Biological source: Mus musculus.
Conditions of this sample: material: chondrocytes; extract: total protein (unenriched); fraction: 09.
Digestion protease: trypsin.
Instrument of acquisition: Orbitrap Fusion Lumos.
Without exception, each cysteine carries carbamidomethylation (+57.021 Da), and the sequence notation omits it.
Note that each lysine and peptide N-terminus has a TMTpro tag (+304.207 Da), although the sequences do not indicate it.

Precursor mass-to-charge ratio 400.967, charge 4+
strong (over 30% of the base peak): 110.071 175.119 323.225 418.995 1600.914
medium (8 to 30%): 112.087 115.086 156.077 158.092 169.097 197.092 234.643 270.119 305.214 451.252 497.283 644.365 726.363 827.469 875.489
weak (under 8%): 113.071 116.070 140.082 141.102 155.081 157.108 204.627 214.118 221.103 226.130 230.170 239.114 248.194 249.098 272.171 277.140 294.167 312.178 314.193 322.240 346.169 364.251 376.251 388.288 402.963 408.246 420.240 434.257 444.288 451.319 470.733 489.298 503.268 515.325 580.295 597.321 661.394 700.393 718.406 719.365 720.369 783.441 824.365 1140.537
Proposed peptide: RAEVDEEHRR (confidence 99%)
Mods: only the fixed ones; Molecular formula: C59[13C]7H110N22[15N]2O22; Share of listed intensity explained: 41%; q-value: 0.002; Measured neutral mass: 1599.839 Da
Ion assignments: 110.071 -> immonium H, 175.119 -> y1, 305.214 -> whole tag, 875.489 -> b5, 234.643 -> y3(2+), 158.092 -> y1-17, 112.087 -> immonium R-17, 451.252 -> y3-17, 644.365 -> b3-17, 726.363 -> y5, 226.130 -> y3-17(2+), 661.394 -> b3, 314.193 -> y2-17, 1140.537 -> y9, 157.108 -> y1-18, 580.295 -> y4-17, 597.321 -> y4, 824.365 -> y6-17, 470.733 -> y7(2+), 515.325 -> b2-17